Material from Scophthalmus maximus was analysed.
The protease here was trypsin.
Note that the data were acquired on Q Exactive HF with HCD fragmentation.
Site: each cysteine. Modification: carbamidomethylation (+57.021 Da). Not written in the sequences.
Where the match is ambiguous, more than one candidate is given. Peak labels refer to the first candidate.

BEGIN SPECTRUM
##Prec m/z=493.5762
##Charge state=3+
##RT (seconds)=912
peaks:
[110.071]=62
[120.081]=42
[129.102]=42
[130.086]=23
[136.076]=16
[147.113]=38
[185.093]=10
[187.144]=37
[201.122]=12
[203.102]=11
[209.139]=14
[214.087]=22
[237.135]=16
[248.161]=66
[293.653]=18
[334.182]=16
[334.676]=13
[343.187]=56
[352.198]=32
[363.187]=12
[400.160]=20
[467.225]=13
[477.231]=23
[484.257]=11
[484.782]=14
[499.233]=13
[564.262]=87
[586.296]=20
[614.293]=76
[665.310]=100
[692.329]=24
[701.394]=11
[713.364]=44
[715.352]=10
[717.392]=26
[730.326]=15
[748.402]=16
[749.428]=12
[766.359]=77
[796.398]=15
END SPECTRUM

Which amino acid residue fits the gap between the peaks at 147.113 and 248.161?
Observed 101.048, residue mass 101.048, matched to threonine (T).

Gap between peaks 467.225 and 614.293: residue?
A gap of 147.068 fits phenylalanine (F), residue mass 147.068.

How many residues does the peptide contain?
It contains 13 residues.

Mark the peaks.
665.31 y6, 564.26 y5, 766.36 y7, 614.29 b5, 248.16 y2, 110.07 imm. H, 713.36 b6, 129.10 y1-H2O, 120.08 imm. F, 147.11 y1, 187.14 a2, 352.20 b3, 477.23 y4, 130.09 y1-NH3, 400.16 internal HN[Deamidated]F, 586.30 a5, 796.40 b7-H2O, 467.23 b4, 499.23 internal HN[Deamidated]FV, 201.12 internal VT, 363.19 y3, 203.10 internal TT, 185.09 internal TT-H2O

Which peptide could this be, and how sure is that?
TLHN[Deamidated]FVTTSNDTK - 0.98

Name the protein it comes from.
Uncharacterized protein (F2P81_025587, A0A6A4RT24), residues 534 to 546 (shared; other genes: 3).

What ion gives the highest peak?
m/z 665.310, ion y6, the last 6 residues (TSNDTK), charge 1+.

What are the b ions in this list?
b3, b4, b5 and b6.

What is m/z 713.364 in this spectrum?
Ion: b6. m/z: 713.364. Corresponds to the first 6 residues (TLHNFV), charge 1+.